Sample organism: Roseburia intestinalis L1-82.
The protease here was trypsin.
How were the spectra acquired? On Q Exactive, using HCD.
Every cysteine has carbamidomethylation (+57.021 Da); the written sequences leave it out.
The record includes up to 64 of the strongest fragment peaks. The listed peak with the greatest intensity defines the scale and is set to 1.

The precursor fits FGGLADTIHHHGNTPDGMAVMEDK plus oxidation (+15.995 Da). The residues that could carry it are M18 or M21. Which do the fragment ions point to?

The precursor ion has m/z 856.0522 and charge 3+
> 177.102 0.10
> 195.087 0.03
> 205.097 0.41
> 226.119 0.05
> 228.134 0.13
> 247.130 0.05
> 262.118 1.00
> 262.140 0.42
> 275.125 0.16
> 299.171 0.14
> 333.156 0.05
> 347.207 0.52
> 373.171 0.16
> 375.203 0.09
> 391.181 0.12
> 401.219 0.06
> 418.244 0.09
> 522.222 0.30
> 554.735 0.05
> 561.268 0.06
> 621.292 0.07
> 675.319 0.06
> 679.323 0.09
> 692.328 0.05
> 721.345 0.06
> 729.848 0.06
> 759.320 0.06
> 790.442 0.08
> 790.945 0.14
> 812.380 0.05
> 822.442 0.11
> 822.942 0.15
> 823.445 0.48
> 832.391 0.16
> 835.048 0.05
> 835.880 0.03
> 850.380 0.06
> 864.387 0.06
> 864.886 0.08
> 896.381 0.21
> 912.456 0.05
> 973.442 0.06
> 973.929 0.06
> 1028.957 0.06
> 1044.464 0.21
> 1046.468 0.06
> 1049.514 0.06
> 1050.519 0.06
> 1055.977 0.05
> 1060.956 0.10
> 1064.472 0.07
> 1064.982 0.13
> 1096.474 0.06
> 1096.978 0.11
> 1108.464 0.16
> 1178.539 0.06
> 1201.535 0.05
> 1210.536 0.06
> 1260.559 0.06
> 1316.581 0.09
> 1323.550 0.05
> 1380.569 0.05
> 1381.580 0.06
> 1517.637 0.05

A fit to y4 at 522.222, y5 at 621.292 and b19²⁺ at 973.442 is obtained with M18 and not with M21. Modification site M18, peptide FGGLADTIHHHGNTPDGM(ox)AVMEDK.

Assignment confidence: very high, 99%
Annotated peaks: 262.140: y2; 391.181: y3; 522.222: y4; 621.292: y5; 692.328: y6; 896.381: y8; 1108.464: y10; 554.735: y10²⁺; 1323.550: y12; 1380.569: y13; 1517.637: y14; 759.320: y14²⁺; 1060.956: y19²⁺; 1096.474: y20²⁺; 205.097: b2; 262.118: b3; 375.203: b4; 561.268: b6; 912.456: b9; 1049.514: b10; 679.323: b13²⁺; 729.848: b14²⁺; 835.880: b16²⁺; 864.387: b17²⁺; 973.442: b19²⁺; 373.171: y3-H2O; 832.391: y8-CH4SO; 1044.464: y10-CH4SO; 1316.581: y13-CH4SO; 1028.957: y19-CH4SO²⁺; 1064.472: y20-CH4SO²⁺; 177.102: a2; 347.207: a4; 850.380: parent-NH3³⁺; 195.087: HG internal; 228.134: GGL internal; 247.130: HH-CO internal; 275.125: HH internal; 299.171: GGLA internal; 864.886: b17²⁺ isotope; 1050.519: b10 isotope; 1064.982: y20-CH4SO²⁺ isotope; 1096.978: y20²⁺ isotope; 1381.580: y13 isotope